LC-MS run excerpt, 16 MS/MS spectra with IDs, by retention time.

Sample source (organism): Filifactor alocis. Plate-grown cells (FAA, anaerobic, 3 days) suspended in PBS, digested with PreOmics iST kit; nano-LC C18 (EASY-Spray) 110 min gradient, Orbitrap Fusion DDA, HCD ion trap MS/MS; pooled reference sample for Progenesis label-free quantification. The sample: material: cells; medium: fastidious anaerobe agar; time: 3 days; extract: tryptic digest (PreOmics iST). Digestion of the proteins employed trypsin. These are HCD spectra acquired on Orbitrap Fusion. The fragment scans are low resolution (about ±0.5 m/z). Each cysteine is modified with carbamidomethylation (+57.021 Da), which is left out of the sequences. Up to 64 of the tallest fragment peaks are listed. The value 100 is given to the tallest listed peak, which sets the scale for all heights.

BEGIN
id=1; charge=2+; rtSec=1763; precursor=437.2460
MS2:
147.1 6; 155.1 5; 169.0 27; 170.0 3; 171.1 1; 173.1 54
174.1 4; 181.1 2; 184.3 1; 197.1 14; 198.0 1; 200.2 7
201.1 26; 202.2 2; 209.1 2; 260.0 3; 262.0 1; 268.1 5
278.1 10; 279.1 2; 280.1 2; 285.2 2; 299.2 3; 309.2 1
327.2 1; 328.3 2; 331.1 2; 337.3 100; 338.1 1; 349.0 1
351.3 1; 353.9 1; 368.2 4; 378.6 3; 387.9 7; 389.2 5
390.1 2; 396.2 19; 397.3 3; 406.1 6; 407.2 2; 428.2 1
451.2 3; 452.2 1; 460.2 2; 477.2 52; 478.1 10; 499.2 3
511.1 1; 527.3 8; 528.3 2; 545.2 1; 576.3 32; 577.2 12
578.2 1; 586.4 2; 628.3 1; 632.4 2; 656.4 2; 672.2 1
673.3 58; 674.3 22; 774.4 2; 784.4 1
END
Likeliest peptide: VTPVAQMK
Confidence: high, 99%
Chemical formula: C38H68N10O11S | Calculated mass: 872.4790 Da | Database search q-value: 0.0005 | Protein match: Copper amine oxidase domain protein (HMPREF0389_01225, D6GSY8) | Taxon: Filifactor alocis
Assigned peaks: 147.1 [y1] | 278.1 [y2] | 406.1 [y3] | 477.2 [y4] | 576.3 [y5] | 673.3 [y6] | 337.3 [y6²⁺] | 774.4 [y7] | 201.1 [b2] | 260.0 [y2-H2O] | 389.2 [y3-NH3] | 460.2 [y4-NH3] | 173.1 [a2] | 390.1 [y3-NH3 iso1] | 407.2 [y3 iso1] | 478.1 [y4 iso1] | 577.2 [y5 iso1] | 674.3 [y6 iso1]

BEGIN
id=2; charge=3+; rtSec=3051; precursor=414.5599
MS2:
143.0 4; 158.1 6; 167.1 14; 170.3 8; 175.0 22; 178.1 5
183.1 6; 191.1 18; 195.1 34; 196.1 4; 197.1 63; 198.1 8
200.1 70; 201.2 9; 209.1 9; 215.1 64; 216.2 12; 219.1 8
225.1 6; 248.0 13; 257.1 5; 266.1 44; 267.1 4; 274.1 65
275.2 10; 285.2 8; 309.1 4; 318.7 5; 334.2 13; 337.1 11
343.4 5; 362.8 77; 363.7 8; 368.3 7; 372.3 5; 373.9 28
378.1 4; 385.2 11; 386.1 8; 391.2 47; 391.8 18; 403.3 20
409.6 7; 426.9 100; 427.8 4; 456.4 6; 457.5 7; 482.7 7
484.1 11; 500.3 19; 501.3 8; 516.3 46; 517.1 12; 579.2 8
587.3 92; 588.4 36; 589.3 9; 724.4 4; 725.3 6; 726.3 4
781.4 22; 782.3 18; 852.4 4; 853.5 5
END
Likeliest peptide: EIFAGHAIEVR
Confidence: high, 99%
Chemical formula: C56H88N16O16 | Calculated mass: 1240.6564 Da | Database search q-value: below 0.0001 | Protein match: Uncharacterized protein (HMPREF0389_01684, E8RK83) | Taxon: Filifactor alocis
Assigned peaks: 175.0 [y1] | 274.1 [y2] | 403.3 [y3] | 516.3 [y4] | 587.3 [y5] | 724.4 [y6] | 362.8 [y6²⁺] | 781.4 [y7] | 391.2 [y7²⁺] | 852.4 [y8] | 426.9 [y8²⁺] | 500.3 [y9²⁺] | 334.2 [y9³⁺] | 158.1 [y1-NH3] | 385.2 [y3-H2O] | 225.1 [b2-H2O] | 215.1 [a2] | 517.1 [y4 iso1] | 588.4 [y5 iso1]

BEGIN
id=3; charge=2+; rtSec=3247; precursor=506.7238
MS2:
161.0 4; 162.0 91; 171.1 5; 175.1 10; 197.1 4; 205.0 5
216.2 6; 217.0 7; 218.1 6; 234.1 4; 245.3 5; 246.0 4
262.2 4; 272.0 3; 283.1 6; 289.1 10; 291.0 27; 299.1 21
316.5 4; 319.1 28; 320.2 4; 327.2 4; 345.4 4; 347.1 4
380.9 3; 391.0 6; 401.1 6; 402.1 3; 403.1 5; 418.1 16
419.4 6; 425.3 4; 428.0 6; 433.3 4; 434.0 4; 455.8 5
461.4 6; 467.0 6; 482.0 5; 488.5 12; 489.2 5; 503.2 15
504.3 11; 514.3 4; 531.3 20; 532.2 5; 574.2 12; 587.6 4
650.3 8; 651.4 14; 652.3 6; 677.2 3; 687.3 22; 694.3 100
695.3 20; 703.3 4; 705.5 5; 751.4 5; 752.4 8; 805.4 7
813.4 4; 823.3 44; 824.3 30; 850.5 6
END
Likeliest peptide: [Acetyl]-M[Oxidation]EYLNER
Confidence: high, 98%
Chemical formula: C42H65N11O16S | Calculated mass: 1011.4331 Da | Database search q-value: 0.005 | Protein match: AraC family transcriptional regulator (HMPREF0389_01540, D6GTV1) | Taxon: Filifactor alocis
Assigned peaks: 175.1 [y1] | 418.1 [y3] | 531.3 [y4] | 694.3 [y5] | 823.3 [y6] | 319.1 [b2] | 482.0 [b3] | 401.1 [y3-NH3] | 514.3 [y4-NH3] | 805.4 [y6-H2O] | 162.0 [a1] | 291.0 [a2] | 532.2 [y4 iso1] | 695.3 [y5 iso1]

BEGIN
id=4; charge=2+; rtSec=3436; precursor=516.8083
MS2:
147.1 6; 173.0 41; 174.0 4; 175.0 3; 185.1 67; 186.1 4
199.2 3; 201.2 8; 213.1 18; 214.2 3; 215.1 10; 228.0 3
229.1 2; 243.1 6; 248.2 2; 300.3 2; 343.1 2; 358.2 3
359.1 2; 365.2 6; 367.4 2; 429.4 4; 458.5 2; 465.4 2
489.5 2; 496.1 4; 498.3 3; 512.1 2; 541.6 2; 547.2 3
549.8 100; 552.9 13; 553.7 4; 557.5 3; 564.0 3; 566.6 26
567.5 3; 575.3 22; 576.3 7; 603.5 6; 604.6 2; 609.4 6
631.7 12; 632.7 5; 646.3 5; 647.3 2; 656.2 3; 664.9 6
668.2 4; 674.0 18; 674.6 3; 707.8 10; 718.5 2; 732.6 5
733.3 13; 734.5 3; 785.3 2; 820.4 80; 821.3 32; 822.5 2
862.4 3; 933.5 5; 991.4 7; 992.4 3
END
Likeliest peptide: VISSAPLFAK
Confidence: high, 99%
Chemical formula: C49H81N11O13 | Calculated mass: 1031.6015 Da | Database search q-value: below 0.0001 | Protein match: Ribose-phosphate pyrophosphokinase (prs, D6GSL8) | Taxon: Filifactor alocis
Assigned peaks: 147.1 [y1] | 365.2 [y3] | 575.3 [y5] | 646.3 [y6] | 733.3 [y7] | 820.4 [y8] | 933.5 [y9] | 213.1 [b2] | 201.2 [y2-NH3] | 185.1 [a2] | 576.3 [y5 iso1] | 647.3 [y6 iso1] | 734.5 [y7 iso1] | 821.3 [y8 iso1]

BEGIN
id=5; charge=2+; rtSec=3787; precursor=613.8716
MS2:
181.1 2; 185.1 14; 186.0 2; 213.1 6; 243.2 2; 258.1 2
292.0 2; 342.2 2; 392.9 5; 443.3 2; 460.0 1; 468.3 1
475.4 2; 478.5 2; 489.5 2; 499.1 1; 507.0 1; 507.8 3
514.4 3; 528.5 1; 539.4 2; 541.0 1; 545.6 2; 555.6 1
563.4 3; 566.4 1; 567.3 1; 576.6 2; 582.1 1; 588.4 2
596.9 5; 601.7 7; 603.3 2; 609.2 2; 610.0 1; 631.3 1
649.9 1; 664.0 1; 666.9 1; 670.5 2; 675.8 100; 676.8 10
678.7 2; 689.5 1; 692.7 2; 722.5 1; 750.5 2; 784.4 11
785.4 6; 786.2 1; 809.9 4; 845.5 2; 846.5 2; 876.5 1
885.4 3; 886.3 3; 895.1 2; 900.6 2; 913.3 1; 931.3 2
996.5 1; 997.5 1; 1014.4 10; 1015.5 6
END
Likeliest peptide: VIETPVISAVAK
Confidence: fairly high, 90%
Chemical formula: C56H99N13O17 | Calculated mass: 1225.7282 Da | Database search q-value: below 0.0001 | Protein match: Flotillin-like protein FloA (floA, D6GTG3) | Taxon: Filifactor alocis
Assigned peaks: 475.4 [y5] | 588.4 [y6] | 784.4 [y8] | 392.9 [y8²⁺] | 885.4 [y9] | 1014.4 [y10] | 507.8 [y10²⁺] | 213.1 [b2] | 670.5 [y7-NH3] | 185.1 [a2] | 785.4 [y8 iso1] | 1015.5 [y10 iso1]

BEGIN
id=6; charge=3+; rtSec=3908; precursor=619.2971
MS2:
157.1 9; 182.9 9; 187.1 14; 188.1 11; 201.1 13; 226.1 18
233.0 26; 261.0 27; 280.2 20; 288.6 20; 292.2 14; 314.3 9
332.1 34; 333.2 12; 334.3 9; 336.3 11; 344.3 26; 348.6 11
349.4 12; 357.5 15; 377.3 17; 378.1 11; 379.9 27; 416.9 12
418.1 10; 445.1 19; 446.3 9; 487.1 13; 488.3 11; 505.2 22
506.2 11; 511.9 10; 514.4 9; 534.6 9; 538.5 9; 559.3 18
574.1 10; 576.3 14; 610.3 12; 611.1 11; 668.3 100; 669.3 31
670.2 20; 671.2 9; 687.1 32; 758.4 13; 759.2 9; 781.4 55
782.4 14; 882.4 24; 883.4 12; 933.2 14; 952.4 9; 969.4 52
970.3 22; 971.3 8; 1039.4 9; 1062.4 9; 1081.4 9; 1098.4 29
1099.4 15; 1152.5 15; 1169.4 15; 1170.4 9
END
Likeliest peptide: MEALNQAESTIYQTEK
Confidence: high, 99%
Chemical formula: C78H126N20O30S | Calculated mass: 1854.8669 Da | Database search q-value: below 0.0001 | Protein match: Chaperone protein DnaK (dnaK, D6GR87) | Taxon: Filifactor alocis
Assigned peaks: 377.3 [y3] | 505.2 [y4] | 668.3 [y5] | 781.4 [y6] | 882.4 [y7] | 969.4 [y8] | 1098.4 [y9] | 261.0 [b2] | 332.1 [b3] | 445.1 [b4] | 687.1 [b6] | 758.4 [b7] | 538.5 [b10²⁺] | 487.1 [y4-H2O] | 952.4 [y8-NH3] | 1152.5 [y10-NH3] | 233.0 [a2] | 669.3 [y5 iso1] | 782.4 [y6 iso1] | 883.4 [y7 iso1] | 970.3 [y8 iso1] | 1099.4 [y9 iso1]

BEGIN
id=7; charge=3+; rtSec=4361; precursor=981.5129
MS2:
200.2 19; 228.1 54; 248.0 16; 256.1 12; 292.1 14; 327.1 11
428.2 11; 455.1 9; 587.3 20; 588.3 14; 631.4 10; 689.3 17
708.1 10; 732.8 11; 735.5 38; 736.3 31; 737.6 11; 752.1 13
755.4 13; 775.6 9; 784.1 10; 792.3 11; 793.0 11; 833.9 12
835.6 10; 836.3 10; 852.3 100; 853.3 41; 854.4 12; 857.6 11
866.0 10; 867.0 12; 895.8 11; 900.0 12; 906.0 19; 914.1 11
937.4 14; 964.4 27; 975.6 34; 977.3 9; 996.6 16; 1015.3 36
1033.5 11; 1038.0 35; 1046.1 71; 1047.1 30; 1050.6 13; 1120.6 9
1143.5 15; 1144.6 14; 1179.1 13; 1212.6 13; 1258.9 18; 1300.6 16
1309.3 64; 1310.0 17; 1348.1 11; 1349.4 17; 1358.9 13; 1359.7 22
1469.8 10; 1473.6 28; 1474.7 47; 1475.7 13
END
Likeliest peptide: NLVTGVLREETFNPNDKYPPAPIETK
Confidence: high, 99%
Chemical formula: C132H208N34O42 | Calculated mass: 2941.5185 Da | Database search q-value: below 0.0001 | Protein match: Elongation factor P (efp, D6GTV0) | Taxon: Filifactor alocis
Assigned peaks: 248.0 [y2] | 587.3 [y5] | 755.4 [y7] | 852.3 [y8] | 1015.3 [y9] | 1143.5 [y10] | 1469.8 [y13] | 735.5 [y13²⁺] | 792.3 [y14²⁺] | 866.0 [y15²⁺] | 228.1 [b2] | 327.1 [b3] | 428.2 [b4] | 1212.6 [b11] | 1359.7 [b12] | 1473.6 [b13] | 737.6 [b13²⁺] | 1046.1 [b18²⁺] | 1348.1 [b24²⁺] | 836.3 [b8-NH3] | 833.9 [b15-H2O²⁺] | 964.4 [b17²⁺ or b9-H2O] | 975.6 [precursor-H2O³⁺]

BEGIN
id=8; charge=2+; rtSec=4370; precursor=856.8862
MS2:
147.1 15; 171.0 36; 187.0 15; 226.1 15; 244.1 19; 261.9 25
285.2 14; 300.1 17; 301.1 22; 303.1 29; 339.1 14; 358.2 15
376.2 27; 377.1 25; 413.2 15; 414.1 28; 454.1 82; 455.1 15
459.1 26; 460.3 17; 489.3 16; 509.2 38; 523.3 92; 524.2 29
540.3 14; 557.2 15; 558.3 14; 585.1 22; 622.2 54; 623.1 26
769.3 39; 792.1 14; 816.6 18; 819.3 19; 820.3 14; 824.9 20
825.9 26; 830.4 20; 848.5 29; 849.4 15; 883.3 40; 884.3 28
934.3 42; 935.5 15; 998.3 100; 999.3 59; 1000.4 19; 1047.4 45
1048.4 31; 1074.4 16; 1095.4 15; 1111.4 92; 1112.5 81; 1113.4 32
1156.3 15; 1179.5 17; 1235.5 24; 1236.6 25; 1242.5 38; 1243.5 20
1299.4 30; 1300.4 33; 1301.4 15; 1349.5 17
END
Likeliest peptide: IGENGMLDNFVM[Oxidation]NDK
Confidence: high, 99%
Chemical formula: C71H113N19O26S2 | Calculated mass: 1711.7546 Da | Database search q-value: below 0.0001 | Protein match: (R)-2-hydroxyglutaryl-CoA dehydratase activator (hgdC, D6GTN4) | Taxon: Filifactor alocis
Assigned peaks: 147.1 [y1] | 261.9 [y2] | 376.2 [y3] | 622.2 [y5] | 769.3 [y6] | 883.3 [y7] | 998.3 [y8] | 1111.4 [y9] | 1242.5 [y10] | 1299.4 [y11] | 171.0 [b2] | 300.1 [b3] | 414.1 [b4] | 830.4 [b8] | 244.1 [y2-H2O] | 454.1 [b5-NH3] | 585.1 [b6-NH3] | 1074.4 [b10-NH3] | 455.1 [b5-NH3 iso1] | 623.1 [y5 iso1] | 884.3 [y7 iso1] | 999.3 [y8 iso1] | 1112.5 [y9 iso1] | 1243.5 [y10 iso1]

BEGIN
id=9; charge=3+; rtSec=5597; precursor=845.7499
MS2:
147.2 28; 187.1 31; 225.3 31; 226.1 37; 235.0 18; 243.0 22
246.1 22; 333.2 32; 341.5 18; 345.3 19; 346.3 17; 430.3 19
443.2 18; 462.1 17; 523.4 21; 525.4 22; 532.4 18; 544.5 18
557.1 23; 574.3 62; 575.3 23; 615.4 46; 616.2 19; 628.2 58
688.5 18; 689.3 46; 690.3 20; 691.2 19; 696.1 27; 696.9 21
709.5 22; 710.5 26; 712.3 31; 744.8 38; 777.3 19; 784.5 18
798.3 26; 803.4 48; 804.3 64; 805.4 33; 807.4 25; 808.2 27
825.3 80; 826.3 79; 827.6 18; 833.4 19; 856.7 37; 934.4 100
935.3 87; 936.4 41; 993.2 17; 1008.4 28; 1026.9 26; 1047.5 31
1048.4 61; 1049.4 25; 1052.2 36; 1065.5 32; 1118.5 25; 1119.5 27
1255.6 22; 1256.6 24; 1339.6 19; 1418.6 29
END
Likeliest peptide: SHAGFDPLPAGFGYAIMNDIQSVK
Confidence: high, 99%
Chemical formula: C115H171N29O34S | Calculated mass: 2534.2264 Da | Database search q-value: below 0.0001 | Protein match: Acetylornithine aminotransferase (argD, D6GTY0) | Taxon: Filifactor alocis
Assigned peaks: 147.2 [y1] | 246.1 [y2] | 333.2 [y3] | 574.3 [y5] | 689.3 [y6] | 345.3 [y6²⁺] | 803.4 [y7] | 934.4 [y8] | 1047.5 [y9] | 1118.5 [y10] | 712.3 [b7] | 825.3 [b8] | 628.2 [b13²⁺] | 709.5 [b14²⁺] | 744.8 [b15²⁺] | 443.2 [y4-H2O] | 807.4 [y15²⁺ or b8-H2O] | 575.3 [y5 iso1] | 690.3 [y6 iso1]

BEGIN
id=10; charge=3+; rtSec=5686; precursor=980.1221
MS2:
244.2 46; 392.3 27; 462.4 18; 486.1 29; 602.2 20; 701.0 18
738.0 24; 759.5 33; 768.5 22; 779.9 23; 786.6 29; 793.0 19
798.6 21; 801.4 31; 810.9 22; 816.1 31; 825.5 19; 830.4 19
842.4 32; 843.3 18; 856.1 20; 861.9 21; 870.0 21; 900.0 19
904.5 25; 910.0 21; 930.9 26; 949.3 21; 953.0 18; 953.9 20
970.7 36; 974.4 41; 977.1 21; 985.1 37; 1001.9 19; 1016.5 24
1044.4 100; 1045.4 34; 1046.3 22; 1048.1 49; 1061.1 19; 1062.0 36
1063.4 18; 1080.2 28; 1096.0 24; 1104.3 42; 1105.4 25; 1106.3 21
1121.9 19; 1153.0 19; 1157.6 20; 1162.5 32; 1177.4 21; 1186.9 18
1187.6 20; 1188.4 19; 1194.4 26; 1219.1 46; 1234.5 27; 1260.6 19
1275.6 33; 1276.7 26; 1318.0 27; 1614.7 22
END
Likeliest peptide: LGDSENDIM[Oxidation]EGTIFDKLPDEWICPK
Confidence: fairly high, 90%
Chemical formula: C128H196N30O45S2 | Calculated mass: 2937.3412 Da | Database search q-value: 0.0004 | Protein match: Rubredoxin (HMPREF0389_01462, D6GTM4) | Taxon: Filifactor alocis
Assigned peaks: 244.2 [y2] | 1044.4 [y8] | 1157.6 [y9] | 701.0 [y11²⁺] | 910.0 [y15²⁺] | 1048.1 [y17²⁺] | 1104.3 [y18²⁺] | 1162.5 [y19²⁺] | 1219.1 [y20²⁺] | 1177.4 [b11] | 1045.4 [y8 iso1]

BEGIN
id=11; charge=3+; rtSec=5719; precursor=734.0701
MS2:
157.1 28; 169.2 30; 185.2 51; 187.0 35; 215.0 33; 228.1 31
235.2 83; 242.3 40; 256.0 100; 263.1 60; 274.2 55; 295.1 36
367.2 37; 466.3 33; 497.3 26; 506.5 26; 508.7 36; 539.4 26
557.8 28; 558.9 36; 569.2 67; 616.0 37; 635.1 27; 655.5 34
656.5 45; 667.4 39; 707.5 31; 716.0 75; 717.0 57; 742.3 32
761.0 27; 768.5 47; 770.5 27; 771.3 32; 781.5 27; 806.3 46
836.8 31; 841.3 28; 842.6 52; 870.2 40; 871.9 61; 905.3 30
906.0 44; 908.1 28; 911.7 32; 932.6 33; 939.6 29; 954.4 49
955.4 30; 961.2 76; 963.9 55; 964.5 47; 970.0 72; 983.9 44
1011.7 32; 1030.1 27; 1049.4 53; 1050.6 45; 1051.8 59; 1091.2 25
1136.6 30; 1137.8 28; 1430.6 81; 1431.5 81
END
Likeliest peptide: SSVIAALKPADTDYLFFLTK
Confidence: fairly high, 90%
Chemical formula: C104H162N22O30 | Calculated mass: 2199.1827 Da | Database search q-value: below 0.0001 | Protein match: Endolytic murein transglycosylase (mltG, D6GSE8) | Taxon: Filifactor alocis
Assigned peaks: 655.5 [y5] | 768.5 [y6] | 667.4 [y11²⁺] | 1430.6 [y12] | 716.0 [y12²⁺] | 836.8 [y14²⁺] | 871.9 [y15²⁺] | 963.9 [y17²⁺] | 274.2 [b3] | 770.5 [b8] | 635.1 [b13²⁺] | 157.1 [b2-H2O] | 1136.6 [b12-H2O] | 1431.5 [y12 iso1]

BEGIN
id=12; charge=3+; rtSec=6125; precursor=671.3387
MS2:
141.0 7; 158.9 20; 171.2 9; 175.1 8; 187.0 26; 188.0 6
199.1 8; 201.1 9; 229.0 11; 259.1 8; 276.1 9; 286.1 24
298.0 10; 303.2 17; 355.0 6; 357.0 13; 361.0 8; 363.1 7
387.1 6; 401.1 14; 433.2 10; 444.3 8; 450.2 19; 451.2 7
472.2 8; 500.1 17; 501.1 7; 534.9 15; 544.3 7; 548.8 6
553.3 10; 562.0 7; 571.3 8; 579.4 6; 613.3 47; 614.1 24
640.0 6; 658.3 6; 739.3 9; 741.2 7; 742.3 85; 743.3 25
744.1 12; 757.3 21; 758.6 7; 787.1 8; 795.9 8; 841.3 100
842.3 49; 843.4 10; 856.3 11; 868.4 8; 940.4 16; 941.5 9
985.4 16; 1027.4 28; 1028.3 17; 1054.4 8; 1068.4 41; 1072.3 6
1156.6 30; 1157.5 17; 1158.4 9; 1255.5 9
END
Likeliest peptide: GEVASELAVESVVEYFQR
Confidence: high, 99%
Chemical formula: C89H138N22O31 | Calculated mass: 2010.9898 Da | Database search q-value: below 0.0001 | Protein match: Serine/threonine phosphatase stp (stp, D6GS85) | Taxon: Filifactor alocis
Assigned peaks: 175.1 [y1] | 303.2 [y2] | 450.2 [y3] | 613.3 [y4] | 742.3 [y5] | 841.3 [y6] | 940.4 [y7] | 1027.4 [y8] | 1156.6 [y9] | 1255.5 [y10] | 187.0 [b2] | 357.0 [b4] | 757.3 [b8] | 856.3 [b9] | 985.4 [b10] | 433.2 [y3-NH3] | 739.3 [b8-H2O] | 158.9 [a2] | 658.3 [a7] | 286.1 [b3 or y2-NH3] | 451.2 [y3 iso1] | 614.1 [y4 iso1] | 743.3 [y5 iso1] | 842.3 [y6 iso1] | 941.5 [y7 iso1] | 1028.3 [y8 iso1] | 1157.5 [y9 iso1]

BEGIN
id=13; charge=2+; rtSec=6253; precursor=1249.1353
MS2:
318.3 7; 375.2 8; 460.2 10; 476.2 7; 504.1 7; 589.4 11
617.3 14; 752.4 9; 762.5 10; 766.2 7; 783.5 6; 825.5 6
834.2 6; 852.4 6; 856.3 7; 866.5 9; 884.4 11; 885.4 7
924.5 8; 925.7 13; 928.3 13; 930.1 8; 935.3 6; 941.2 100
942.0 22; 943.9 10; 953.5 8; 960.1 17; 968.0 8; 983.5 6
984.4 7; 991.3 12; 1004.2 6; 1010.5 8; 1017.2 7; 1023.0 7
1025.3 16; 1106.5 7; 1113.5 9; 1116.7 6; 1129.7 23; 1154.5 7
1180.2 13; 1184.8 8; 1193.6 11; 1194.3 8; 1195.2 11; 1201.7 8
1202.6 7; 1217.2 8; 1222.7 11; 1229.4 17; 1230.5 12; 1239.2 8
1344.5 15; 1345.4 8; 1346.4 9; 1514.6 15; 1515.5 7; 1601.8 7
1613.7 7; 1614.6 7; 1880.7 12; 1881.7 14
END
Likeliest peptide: GIGFLEPGIVGLDSNEFSAYNVAK
Confidence: fairly high, 90%
Chemical formula: C114H173N27O36 | Calculated mass: 2496.2537 Da | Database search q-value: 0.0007 | Protein match: Uncharacterized protein (HMPREF0389_00225, D6GRL9) | Taxon: Filifactor alocis
Assigned peaks: 752.4 [y7] | 1229.4 [y11] | 1344.5 [y12] | 1514.6 [y14] | 1613.7 [y15] | 1880.7 [y18] | 941.2 [y18²⁺] | 375.2 [b4] | 617.3 [b6] | 884.4 [b9] | 983.5 [b10] | 1010.5 [y9-H2O] | 866.5 [b9-H2O] | 460.2 [a5] | 589.4 [a6] | 856.3 [a9] | 885.4 [b9 iso1] | 1230.5 [y11 iso1] | 1345.4 [y12 iso1] | 1515.5 [y14 iso1] | 1614.6 [y15 iso1] | 1881.7 [y18 iso1]

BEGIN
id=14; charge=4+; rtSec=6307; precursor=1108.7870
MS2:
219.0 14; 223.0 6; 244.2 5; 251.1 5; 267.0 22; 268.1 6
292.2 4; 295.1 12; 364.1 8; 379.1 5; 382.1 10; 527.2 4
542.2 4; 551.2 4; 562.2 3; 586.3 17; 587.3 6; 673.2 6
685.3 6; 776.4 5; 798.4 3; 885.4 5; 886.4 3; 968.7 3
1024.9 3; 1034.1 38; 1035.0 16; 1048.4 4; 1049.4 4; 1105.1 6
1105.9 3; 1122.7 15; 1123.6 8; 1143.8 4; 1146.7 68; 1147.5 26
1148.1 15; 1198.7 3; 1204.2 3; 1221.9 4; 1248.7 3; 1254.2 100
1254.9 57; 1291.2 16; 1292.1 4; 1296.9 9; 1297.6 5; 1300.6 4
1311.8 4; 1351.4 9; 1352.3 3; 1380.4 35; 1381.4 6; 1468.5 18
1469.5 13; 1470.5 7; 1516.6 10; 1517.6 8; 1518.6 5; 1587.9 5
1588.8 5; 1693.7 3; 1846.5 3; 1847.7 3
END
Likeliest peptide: YMSYQPAYDLEFFRVDDPKPPQLDPEELYSIVPMNPK
Confidence: high, 99%
Chemical formula: C205H299N45O61S2 | Calculated mass: 4431.1119 Da | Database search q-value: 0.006 | Protein match: Glutaconyl-CoA decarboxylase subunit alpha (gcdA, D6GTN3) | Taxon: Filifactor alocis
Assigned peaks: 244.2 [y2] | 586.3 [y5] | 685.3 [y6] | 798.4 [y7] | 885.4 [y8] | 1516.6 [y13] | 1034.1 [y18²⁺] | 1146.7 [y20²⁺] | 1204.2 [y21²⁺] | 1221.9 [y31³⁺] | 1254.2 [y32³⁺] | 1296.9 [y33³⁺] | 1351.4 [y34³⁺] | 295.1 [b2] | 382.1 [b3] | 673.2 [b5] | 364.1 [b3-H2O] | 527.2 [b4-H2O] | 267.0 [a2] | 1380.4 [y35³⁺ or y24-H2O²⁺] | 587.3 [y5 iso1] | 886.4 [y8 iso1] | 1517.6 [y13 iso1]

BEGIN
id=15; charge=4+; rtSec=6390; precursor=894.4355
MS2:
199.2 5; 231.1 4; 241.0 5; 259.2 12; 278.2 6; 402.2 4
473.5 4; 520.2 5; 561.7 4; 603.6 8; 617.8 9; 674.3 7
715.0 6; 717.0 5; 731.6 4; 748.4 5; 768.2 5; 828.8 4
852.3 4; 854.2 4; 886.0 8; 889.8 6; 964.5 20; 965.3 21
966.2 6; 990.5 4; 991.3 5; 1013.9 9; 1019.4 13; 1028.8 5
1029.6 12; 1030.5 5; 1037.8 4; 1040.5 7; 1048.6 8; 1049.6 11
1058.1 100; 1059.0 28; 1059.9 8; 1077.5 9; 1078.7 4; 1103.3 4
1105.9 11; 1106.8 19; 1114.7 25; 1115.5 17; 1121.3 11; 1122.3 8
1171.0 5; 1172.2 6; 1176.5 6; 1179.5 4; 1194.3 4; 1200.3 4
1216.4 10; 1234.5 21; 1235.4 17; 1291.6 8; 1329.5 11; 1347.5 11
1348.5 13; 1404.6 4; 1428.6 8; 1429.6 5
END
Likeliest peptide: EEFLSDREDILIGESADNIHDVITDLDEIMK
Confidence: high, 99%
Chemical formula: C153H244N38O58S | Calculated mass: 3573.7032 Da | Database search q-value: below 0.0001 | Protein match: DNA-directed RNA polymerase subunit beta' (rpoC, D6GQ34) | Taxon: Filifactor alocis
Assigned peaks: 278.2 [y2] | 520.2 [y4] | 748.4 [y6] | 964.5 [y8] | 1077.5 [y9] | 1176.5 [y10] | 1291.6 [y11] | 1428.6 [y12] | 715.0 [y12²⁺] | 886.0 [y15²⁺] | 965.3 [y17²⁺] | 1029.6 [y18²⁺] | 1058.1 [y19²⁺] | 1114.7 [y20²⁺] | 1171.0 [y21²⁺] | 259.2 [b2] | 1121.3 [b9] | 1234.5 [b10] | 617.8 [b10²⁺] | 1347.5 [b11] | 674.3 [b11²⁺] | 1200.3 [b21²⁺] | 241.0 [b2-H2O] | 1103.3 [b9-H2O] | 1216.4 [b10-H2O] | 1329.5 [b11-H2O] | 231.1 [a2] | 1019.4 [b27³⁺ or y27³⁺] | 1078.7 [y9 iso1] | 1122.3 [b9 iso1] | 1235.4 [b10 iso1] | 1429.6 [y12 iso1]

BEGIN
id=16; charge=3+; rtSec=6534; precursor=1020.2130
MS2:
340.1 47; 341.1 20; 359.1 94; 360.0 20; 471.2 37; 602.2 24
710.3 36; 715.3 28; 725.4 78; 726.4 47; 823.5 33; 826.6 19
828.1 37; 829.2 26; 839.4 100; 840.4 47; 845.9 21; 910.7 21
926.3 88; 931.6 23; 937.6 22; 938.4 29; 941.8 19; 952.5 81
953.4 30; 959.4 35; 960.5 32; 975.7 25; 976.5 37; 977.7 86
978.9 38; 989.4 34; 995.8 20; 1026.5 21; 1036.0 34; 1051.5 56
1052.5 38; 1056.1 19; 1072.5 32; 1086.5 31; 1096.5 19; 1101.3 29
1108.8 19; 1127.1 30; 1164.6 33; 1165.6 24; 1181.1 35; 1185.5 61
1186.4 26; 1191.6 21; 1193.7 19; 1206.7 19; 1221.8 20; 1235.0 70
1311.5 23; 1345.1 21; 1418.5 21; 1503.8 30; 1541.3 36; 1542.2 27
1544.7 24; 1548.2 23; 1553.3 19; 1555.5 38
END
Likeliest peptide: ILPEEDMPFLPDGTPLEIVLNPLGVPSR
Confidence: fairly high, 90%
Chemical formula: C140H224N32O42S | Calculated mass: 3057.6097 Da | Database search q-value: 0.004 | Protein match: DNA-directed RNA polymerase subunit beta (rpoB, E8RK56) | Taxon: Filifactor alocis
Assigned peaks: 359.1 [y3] | 725.4 [y7] | 839.4 [y8] | 952.5 [y9] | 1051.5 [y10] | 1164.6 [y11] | 1503.8 [y14] | 937.6 [y18²⁺] | 1072.5 [b9] | 1185.5 [b10] | 1555.5 [b14] | 360.0 [y3 iso1] | 726.4 [y7 iso1] | 840.4 [y8 iso1] | 953.4 [y9 iso1] | 1052.5 [y10 iso1] | 1165.6 [y11 iso1] | 1186.4 [b10 iso1]